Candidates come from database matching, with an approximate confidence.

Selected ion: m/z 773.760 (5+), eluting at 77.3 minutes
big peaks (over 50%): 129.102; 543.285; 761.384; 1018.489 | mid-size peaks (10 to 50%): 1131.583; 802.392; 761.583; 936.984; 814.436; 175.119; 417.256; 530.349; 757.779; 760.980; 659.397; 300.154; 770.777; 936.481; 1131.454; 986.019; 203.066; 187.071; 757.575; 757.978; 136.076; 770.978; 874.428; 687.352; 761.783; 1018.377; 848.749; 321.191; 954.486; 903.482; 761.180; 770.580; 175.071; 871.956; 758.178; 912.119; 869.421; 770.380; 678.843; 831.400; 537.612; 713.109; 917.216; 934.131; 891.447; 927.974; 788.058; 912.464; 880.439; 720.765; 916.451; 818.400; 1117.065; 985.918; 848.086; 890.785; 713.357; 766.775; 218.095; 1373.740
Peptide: SDQSRLDSELKNMQDM(+15.99)VEDYRNKYEDEINKR
ID confidence: very low
Lower-ranked matches: SDQSRLDSELKNM(+15.99)QDMVEDYRNKYEDEINKR (very low)
Neutral mass: 3863.764 Da
What each peak is (top candidate):
mz,ion
136.076,Imm-Y
175.071,a2
175.119,y1
203.066,b2
321.191,y5-H2O++
417.256,y3
530.349,y4
543.285,y12+++
659.397,y5
678.843,b12-NH3++
687.352,b6
770.380,prec-NH3^5
770.580,prec-NH3^5 isotope
770.777,prec-NH3^5 2nd isotope
770.978,prec-NH3^5 3rd isotope
802.392,b7
814.436,y12++
831.400,y19+++
869.421,y20+++
874.428,b15++
903.482,y7
912.119,y21+++

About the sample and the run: The sample is from Homo sapiens. Sample details: clinical group: histologically normal; time: adult; material: adrenal gland; extract: SDS-PAGE gel protein fractionation; method: gel fractionation, LTQ Orbitrap Elite; fraction: 04. Proteolytic enzyme: trypsin. Spectra were acquired by HCD fragmentation.